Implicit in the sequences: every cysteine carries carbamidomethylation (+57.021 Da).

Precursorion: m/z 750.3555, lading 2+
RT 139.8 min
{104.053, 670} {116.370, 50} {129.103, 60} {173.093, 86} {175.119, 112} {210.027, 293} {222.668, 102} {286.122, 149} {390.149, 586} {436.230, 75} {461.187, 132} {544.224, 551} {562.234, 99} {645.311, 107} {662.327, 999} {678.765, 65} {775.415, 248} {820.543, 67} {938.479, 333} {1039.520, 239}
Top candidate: [-17.0265]-QFMATYLPEFNR - very strong
Modifications: cyclisation to pyroglutamate on the N-terminus
Monoisotopic mass: 1498.6915 Da
Bond coverage: 7 of 11
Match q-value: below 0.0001
From protein: Large ribosomal subunit protein mL43 (LtaPh_3120200, A0A640KQ43)
Organism: Leishmania tarentolae
Annotation:
| m/z | ion |
|---|---|
| 104.053 | imm(M) |
| 173.093 | int(AT) |
| 175.119 | y1 |
| 390.149 | b3 |
| 436.230 | y3 |
| 461.187 | b4 |
| 544.224 | b5-H2O |
| 562.234 | b5 |
| 662.327 | y5 |
| 775.415 | y6 |
| 938.479 | y7 |
| 1039.520 | y8 |

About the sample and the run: Species listed for the study: Leishmania tarentolae and Trypanosoma cruzi cruzi. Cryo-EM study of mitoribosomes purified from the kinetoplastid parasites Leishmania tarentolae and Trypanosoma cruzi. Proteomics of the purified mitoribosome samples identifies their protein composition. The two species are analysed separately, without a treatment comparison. Proteolysis was carried out with trypsin. Run on Q Exactive.